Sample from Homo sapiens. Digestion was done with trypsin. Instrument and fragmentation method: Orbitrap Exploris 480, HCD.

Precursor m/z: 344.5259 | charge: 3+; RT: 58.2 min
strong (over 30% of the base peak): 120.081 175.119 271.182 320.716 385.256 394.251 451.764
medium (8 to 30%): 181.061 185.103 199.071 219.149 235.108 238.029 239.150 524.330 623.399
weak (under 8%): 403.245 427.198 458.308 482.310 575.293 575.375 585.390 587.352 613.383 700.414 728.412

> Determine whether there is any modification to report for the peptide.
No, none to report.

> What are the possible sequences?
EDFVRPLR
Assignment confidence: firm
Alternatives: none in contention

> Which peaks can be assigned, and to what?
{"120.081": "imm. F", "175.119": "y(1)", "271.182": "y(4) 2+", "320.716": "y(5) 2+", "385.256": "y(3)", "394.251": "y(6) 2+", "403.245": "internal FVR", "451.764": "y(7) 2+", "524.330": "y(4)-NH3", "623.399": "y(5)-NH3"}